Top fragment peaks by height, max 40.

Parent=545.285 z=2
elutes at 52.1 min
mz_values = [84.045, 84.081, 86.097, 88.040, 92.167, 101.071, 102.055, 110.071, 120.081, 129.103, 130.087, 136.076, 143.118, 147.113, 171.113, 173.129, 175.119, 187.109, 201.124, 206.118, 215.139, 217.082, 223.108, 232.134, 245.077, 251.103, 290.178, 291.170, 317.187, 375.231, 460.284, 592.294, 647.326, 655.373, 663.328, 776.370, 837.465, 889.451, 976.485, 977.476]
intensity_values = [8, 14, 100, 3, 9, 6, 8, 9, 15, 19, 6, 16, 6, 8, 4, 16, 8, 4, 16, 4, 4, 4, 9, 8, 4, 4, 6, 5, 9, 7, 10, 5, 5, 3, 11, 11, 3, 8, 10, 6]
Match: LSIEEELEK, probability 90%
Formula: C47H80N10O19 | Monoisotopic mass: 1088.5601 Da | Matched intensity: 56% | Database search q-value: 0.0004 | Protein: BTB/POZ domain-containing protein KCTD16 (Kctd16, Q5DTY9) | Protein positions: 388-396 | Protein's organism: Mus musculus
Peak labels:
ion	m/z
y1	147.113
y5	647.326
y6	776.370
y7	889.451
y8	976.485
b2	201.124
y1-H2O	129.103
y1-NH3	130.087
a2	173.129
immonium E-H2O	84.045
immonium K-NH3	84.081
immonium L/I	86.097
immonium E	102.055

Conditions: The sample was taken from Mus musculus. Experimental condition: material: brain tryptic digest; dose: 100 ng peptide injected. The protein sample was treated with trypsin for digestion. Which instrument and fragmentation? Q Exactive and HCD.